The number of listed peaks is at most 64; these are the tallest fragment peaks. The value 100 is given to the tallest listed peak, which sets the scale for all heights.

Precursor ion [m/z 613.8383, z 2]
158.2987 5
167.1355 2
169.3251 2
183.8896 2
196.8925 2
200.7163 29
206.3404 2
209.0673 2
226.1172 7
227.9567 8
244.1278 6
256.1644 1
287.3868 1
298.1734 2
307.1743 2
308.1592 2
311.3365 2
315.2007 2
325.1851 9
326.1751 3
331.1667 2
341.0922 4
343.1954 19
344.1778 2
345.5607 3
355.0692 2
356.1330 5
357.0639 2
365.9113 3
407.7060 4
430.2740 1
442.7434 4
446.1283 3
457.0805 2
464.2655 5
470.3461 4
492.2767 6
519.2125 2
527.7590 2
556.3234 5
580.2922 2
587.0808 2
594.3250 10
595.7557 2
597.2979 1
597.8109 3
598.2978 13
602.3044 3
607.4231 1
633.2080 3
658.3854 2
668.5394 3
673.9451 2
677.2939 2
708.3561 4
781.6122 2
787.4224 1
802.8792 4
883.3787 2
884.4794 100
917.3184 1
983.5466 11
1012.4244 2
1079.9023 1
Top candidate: DKVPEVEAALR (confidence 99%)
Formula: C53H91N15O18; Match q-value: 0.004; Taxon: Bombyx mori; Measured neutral mass: 1225.662 Da; Order not fixed by the main ion series: V6-E7, A8-R11
Peaks accounted for: y4 (430.27), y6 +VE (658.39), y7 +E (787.42), y8 +P (884.48), y8++ (442.74), y9 +V (983.55), y9++ (492.28), y10++ +K (556.32), b2 +DK (244.13), b3 +V (343.20), b2-H2O (226.12), b3-H2O (325.19), a3 (315.20), internal AAL (256.16)

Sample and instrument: Organism(s): Bombyx mori. Proteolysis was carried out with trypsin. The mass spectrometer used for acquisition was LTQ Orbitrap.